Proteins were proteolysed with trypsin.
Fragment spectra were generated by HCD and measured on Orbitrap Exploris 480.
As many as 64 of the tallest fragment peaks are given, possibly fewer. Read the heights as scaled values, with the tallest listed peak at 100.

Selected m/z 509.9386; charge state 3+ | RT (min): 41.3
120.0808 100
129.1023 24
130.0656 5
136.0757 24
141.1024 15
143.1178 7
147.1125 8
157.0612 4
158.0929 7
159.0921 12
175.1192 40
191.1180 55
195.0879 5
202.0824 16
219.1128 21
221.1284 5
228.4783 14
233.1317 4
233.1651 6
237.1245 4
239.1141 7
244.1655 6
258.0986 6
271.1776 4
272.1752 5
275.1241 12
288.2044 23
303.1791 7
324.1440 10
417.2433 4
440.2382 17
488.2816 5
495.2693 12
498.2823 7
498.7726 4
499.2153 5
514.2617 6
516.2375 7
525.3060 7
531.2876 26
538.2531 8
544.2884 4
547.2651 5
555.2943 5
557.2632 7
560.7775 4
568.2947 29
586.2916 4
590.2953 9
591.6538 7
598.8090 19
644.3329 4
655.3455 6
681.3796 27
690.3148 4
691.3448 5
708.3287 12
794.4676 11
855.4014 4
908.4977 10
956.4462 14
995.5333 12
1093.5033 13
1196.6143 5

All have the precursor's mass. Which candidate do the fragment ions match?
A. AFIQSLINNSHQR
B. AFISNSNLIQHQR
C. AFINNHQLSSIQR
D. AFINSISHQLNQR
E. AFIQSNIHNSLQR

B, sequence AFISNSNLIQHQR. Per candidate, the matched b and y ions number 7 for A, 14 for B, 6 for C, 8 for D and 6 for E.

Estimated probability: 99%
Identified fragments: y1 +R = 175.1192 | y2 +Q = 303.1791 | y3 +H = 440.2382 | y4 +Q = 568.2947 | y5 +I = 681.3796 | y6 +L = 794.4676 | y7 +N = 908.4977 | y8 +S = 995.5333 | y8++ = 498.2823 | y9++ +N = 555.2943 | y10 +S = 1196.6143 | y10++ = 598.8090 | y11++ +I = 655.3455 | b2 +AF = 219.1128 | y1-NH3 = 158.0929 | y10-NH3++ = 590.2953 | b5-NH3 = 516.2375 | a2 = 191.1180 | internal SN = 202.0824 | imm(F) = 120.0808